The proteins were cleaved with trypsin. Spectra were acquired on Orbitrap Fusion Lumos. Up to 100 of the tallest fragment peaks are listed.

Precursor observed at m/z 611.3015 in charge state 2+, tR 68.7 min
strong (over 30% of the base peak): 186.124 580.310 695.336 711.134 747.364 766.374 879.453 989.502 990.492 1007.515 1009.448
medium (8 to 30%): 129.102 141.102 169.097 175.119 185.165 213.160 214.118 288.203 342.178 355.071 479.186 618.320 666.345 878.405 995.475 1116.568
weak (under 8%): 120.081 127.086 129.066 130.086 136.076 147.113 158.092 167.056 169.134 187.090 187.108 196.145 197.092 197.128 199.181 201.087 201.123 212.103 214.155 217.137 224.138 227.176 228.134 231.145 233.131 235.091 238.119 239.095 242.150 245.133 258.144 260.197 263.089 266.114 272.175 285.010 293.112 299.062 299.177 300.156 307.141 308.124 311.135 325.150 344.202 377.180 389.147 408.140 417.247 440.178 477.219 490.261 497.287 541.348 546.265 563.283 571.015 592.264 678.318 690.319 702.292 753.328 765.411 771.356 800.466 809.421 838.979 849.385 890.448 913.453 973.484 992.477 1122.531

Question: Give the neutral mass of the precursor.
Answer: By the relation M = (m/z − 1.00728) × 2, M is 1220.588 Da.

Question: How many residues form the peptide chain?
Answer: A total of 10 residues.

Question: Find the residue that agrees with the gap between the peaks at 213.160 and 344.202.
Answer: That is a gap of 131.042, so it matches methionine (M) (residue mass 131.040).

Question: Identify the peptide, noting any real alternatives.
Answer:
1. VIMMEQLSDR, probability 99%

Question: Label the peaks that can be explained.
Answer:
158.092  y1-NH3
175.119  y1
185.165  a2
213.160  b2
344.202  b3
377.180  y3
490.261  y4
618.320  y5
747.364  y6
878.405  y7
1009.448  y8
1122.531  y9
Likely co-fragmented peptide: NVQLADYEIR (2+), giving b2 214.118, y2 288.203, b3 342.178, y3 417.247, y4 580.310, y5 695.336, y6 766.374, y7 879.453, y8 1007.515